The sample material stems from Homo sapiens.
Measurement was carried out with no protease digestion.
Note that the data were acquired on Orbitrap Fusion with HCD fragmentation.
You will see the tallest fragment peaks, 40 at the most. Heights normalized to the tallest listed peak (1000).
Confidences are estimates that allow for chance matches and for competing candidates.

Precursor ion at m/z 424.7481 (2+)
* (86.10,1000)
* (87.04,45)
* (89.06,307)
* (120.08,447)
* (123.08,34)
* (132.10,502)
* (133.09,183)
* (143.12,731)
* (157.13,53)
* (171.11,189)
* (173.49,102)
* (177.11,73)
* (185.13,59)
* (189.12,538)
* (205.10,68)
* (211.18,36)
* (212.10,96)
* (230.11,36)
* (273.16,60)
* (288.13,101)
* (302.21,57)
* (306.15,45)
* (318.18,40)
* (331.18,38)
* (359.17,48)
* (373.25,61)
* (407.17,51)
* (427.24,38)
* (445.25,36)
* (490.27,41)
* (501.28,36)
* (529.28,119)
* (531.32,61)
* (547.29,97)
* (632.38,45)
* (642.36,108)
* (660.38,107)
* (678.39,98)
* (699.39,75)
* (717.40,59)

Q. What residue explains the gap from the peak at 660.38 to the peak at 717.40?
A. The step is 57.02; glycine (G) has residue mass 57.02 and matches it.

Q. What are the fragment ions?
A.
* 132.10 = y1
* 189.12 = y2
* 302.21 = y3
* 373.25 = y4
* 531.32 = y6
* 678.39 = y7
* 171.11 = b2
* 318.18 = b3
* 547.29 = b6
* 660.38 = b7
* 717.40 = b8
* 529.28 = b6-H2O
* 642.36 = b7-H2O
* 699.39 = b8-H2O
* 143.12 = a2
* 632.38 = a7
* 157.13 = AL-CO internal
* 185.13 = AL internal
* 205.10 = FG internal
* 212.10 = GTA-H2O internal
* 230.11 = GTA internal
* 288.13 = FGT-H2O internal
* 306.15 = FGT internal
* 86.10 = imm(L/I)
* 120.08 = imm(F)

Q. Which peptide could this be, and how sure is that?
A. GLFGTALGL
Match confidence: high, 99%

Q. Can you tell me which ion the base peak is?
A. Identity of m/z 86.10: imm(L/I) - the immonium ion of leucine or isoleucine.